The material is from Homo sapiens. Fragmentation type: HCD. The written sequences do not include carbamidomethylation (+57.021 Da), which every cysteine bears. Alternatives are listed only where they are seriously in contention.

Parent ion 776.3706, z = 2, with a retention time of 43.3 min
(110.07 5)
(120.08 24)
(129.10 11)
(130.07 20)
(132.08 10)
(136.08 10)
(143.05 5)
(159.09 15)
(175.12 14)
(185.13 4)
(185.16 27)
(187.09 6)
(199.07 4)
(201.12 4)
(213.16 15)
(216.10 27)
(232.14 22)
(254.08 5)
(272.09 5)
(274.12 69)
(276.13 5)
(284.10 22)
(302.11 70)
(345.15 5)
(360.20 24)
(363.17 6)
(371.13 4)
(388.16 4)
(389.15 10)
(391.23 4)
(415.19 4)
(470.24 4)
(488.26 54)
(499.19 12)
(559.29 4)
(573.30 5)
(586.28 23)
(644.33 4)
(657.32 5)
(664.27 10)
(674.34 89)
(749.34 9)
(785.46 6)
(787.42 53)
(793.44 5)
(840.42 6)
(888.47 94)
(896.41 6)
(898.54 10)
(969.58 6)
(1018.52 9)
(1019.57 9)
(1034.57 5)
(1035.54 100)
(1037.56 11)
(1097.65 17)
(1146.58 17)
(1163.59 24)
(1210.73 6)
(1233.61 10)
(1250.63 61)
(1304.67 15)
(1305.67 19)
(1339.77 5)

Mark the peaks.
y1 +R = 175.12, y2 +G = 232.14, y3 +Q = 360.20, y4 +Q = 488.26, y5 +W = 674.34, y6 +L = 787.42, y7 +T = 888.47, y8 +F = 1035.54, y9 +Q = 1163.59, y10 +S = 1250.63, b2 +DW = 302.11, b3 +S = 389.15, b5 +QF = 664.27, y5-NH3 = 657.32, y8-NH3 = 1018.52, y9-H2O 2+ = 573.30, y10-NH3 = 1233.61, b2-H2O = 284.10, b4-H2O = 499.19, a2 = 274.12, internal SQ = 216.10, internal QF = 276.13, internal SQF = 363.17, immonium F = 120.08, immonium W = 159.09

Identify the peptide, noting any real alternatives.
DWSQFTLWQQGR
Match confidence: 0.99
Lower-ranked matches: none

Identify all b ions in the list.
b2, b3 and b5.